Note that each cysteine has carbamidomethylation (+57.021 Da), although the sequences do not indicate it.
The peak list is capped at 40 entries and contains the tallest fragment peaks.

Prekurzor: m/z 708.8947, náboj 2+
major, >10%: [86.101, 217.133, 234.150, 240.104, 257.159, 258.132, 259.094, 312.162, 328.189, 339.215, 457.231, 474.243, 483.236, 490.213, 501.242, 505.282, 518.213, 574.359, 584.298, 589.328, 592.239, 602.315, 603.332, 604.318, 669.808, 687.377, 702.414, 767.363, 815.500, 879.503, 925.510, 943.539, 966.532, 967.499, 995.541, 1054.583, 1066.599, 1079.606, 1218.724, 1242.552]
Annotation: {"y5": 589.328, "y6 +I": 702.414, "y7 +I": 815.500, "y8 +Q": 943.539, "b4": 474.243, "y9-NH3": 1054.583, "int(PFQQ)": 501.242}
Matches:
1. TPFQQIINQISK | probable
Modifications: none
Formula: C64H105N17O19
Precursor mass error: -1.7 ppm
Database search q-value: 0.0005
Source protein: Dual specificity protein kinase TTK (TTK, P33981)
Taxon: Homo sapiens
Neutral mass: 1415.775 Da

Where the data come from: Taxonomy: Homo sapiens. The digestion used trypsin. MS/MS acquired on TripleTOF 5600.